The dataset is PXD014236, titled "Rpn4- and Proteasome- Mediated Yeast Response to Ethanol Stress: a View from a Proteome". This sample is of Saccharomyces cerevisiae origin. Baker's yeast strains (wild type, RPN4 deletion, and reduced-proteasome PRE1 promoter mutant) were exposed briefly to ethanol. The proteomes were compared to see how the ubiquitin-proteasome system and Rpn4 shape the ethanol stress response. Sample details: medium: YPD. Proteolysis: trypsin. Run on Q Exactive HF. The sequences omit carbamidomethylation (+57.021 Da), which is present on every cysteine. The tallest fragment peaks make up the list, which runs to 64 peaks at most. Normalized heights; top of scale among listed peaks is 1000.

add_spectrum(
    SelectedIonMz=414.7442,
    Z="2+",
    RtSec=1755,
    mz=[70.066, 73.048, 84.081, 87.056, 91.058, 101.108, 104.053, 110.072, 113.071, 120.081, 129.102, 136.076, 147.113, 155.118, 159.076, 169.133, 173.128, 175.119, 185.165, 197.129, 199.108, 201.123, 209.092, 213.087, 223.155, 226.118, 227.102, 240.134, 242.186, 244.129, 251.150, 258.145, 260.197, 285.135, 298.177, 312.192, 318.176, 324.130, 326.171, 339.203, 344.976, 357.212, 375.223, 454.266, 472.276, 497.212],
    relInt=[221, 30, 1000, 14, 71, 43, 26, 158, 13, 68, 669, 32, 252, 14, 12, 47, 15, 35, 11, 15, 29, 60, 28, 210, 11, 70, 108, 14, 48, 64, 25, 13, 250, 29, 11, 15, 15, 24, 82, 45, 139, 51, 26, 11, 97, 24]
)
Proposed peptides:
  DKLPDIK (confidence 0.99)
Mods: none; Elemental formula: C37H65N9O12; Theoretical neutral mass: 827.4753 Da; Precursor mass error: -1.7 ppm; Bonds covered: 5 of 6; Stretches of unproven order: D1-K2
Fragment annotation: 147.113 [y1 +K] | 260.197 [y2 +I] | 375.223 [y3 +D] | 472.276 [y4 +P] | 244.129 [b2 +DK] | 357.212 [b3 +L] | 454.266 [b4 +P] | 129.102 [y1-H2O] | 242.186 [y2-H2O] | 226.118 [b2-H2O] | 227.102 [b2-NH3] | 339.203 [b3-H2O] | 326.171 [int(LPD)] | 70.066 [imm(P)] | 84.081 [imm(K-NH3)] | 101.108 [imm(K)]